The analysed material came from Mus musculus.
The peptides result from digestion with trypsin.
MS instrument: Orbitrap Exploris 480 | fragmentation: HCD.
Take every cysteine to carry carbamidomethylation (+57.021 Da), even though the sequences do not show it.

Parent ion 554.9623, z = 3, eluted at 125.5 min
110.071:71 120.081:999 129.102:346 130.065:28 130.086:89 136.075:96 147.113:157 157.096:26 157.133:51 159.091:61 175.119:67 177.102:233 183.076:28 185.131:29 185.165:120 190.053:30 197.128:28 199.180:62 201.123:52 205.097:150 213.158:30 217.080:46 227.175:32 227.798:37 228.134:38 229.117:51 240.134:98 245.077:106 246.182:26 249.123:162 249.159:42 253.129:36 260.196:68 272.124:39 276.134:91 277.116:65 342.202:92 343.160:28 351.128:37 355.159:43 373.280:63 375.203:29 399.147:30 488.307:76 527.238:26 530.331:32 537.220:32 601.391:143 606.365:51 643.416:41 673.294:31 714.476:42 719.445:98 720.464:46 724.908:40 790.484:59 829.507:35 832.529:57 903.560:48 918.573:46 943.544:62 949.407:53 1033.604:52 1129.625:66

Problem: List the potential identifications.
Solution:
1. FEEKWNDILDLLK, 0.99

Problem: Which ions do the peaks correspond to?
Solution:
120.081 → F immonium
129.102 → y1-H2O
249.123 → a2
147.113 → y1
601.391 → y5
342.202 → DIL internal
130.086 → y1-NH3
488.307 → y4
260.196 → y2
1129.625 → y9
277.116 → b2
373.280 → y3
943.544 → y8
199.180 → IL-CO internal
159.091 → W immonium
949.407 → b7
201.123 → DI-CO internal
229.117 → DI internal
714.476 → y6
829.507 → y7
227.175 → IL internal
343.160 → NDI internal
Likely interfering peptide: IVTSNLDKFLELLR/3 at m/z 554.33, with y1 175.119, b2 213.158, y4 530.331, y5 643.416, y6 790.484, y7 918.573, y8 1033.604